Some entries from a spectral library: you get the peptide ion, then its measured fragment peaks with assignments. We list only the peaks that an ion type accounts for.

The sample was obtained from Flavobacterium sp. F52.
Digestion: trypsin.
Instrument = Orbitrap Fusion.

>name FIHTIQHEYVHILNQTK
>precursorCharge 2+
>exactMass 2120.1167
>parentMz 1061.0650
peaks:
239.115 <80> "HT internal"
248.165 <80> "y2+"
376.218 <121> "y3+"
398.216 <237> "b3+"
490.264 <745> "y4+"
499.266 <251> "b4+"
584.358 <91> "a5+"
586.318 <107> "y5-NH3+"
594.339 <221> "b5-H2O+"
603.341 <372> "y5+"
612.346 <196> "b5+"
694.837 <74> "b11-NH3++"
716.431 <162> "y6+"
740.407 <319> "b6+"
759.898 <75> "b12++"
853.490 <389> "y7+"
877.471 <127> "b7+"
930.986 <644> "y15++"
937.486 <245> "b15++"
979.508 <160> "b16-NH3++"
988.009 <123> "b16++"
1006.503 <143> "b8+"
1052.062 <507> "precursor-H2O++"
1052.555 <999> "precursor-NH3++"
$$$$
Reliability: secure

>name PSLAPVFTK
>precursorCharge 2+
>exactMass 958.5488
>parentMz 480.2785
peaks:
248.162 <115> "y2+"
280.164 <105> "b3-H2O+"
341.215 <49> "a4+"
369.212 <192> "b4+"
395.228 <304> "y3+"
415.233 <96> "APVF internal"
445.241 <60> "PVFT internal"
448.257 <42> "b5-H2O+"
471.271 <101> "precursor-H2O++"
494.298 <76> "y4+"
537.336 <50> "a6+"
565.333 <60> "b6+"
573.338 <63> "y5-H2O+"
591.348 <999> "y5+"
644.372 <46> "y6-H2O+"
662.385 <832> "y6+"
694.387 <48> "b7-H2O+"
712.401 <40> "b7+"
775.470 <324> "y7+"
862.500 <950> "y8+"
$$$$
Reliability: secure